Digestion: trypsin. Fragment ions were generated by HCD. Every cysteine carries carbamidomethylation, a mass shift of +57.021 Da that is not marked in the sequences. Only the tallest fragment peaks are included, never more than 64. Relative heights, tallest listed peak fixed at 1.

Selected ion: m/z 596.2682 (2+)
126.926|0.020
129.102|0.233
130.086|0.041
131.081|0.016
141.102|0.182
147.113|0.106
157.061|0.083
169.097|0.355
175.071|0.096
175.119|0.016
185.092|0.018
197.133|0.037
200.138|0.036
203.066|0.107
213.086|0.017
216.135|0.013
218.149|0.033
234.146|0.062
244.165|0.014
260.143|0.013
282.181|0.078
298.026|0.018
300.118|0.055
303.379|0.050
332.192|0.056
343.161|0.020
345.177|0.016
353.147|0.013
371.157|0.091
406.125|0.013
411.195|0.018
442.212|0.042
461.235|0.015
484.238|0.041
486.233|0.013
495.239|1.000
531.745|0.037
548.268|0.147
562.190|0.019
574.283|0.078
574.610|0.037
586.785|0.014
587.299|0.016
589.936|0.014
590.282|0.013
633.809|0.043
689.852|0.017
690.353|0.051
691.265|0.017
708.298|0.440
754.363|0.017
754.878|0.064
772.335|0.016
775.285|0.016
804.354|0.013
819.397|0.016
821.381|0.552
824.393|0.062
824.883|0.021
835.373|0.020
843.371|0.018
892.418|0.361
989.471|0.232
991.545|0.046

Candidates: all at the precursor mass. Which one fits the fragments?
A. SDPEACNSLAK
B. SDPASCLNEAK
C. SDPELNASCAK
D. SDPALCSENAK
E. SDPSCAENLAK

D. Number of matched b and y ions: 7 for A, 11 for B, 7 for C, 15 for D and 7 for E.

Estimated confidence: 99%
Annotation: y9²⁺ (495.239), y7 (821.381), y6 (708.298), y8 (892.418), PA internal (169.097), y1-H2O (129.102), y9 (989.471), PA-CO internal (141.102), y5 (548.268), b2 (203.066), y1 (147.113), a2 (175.071), b4 (371.157), PAL internal (282.181), y3 (332.192), b3 (300.118), PALC internal (442.212), y1-NH3 (130.086), b5 (484.238), y2-H2O (200.138), y2 (218.149), a4 (343.161), y7²⁺ (411.195), DP-CO internal (185.092), y6-NH3 (691.265), DP internal (213.086), y4 (461.235), b4-H2O (353.147), y9-H2O²⁺ (486.233), y7-NH3 (804.354)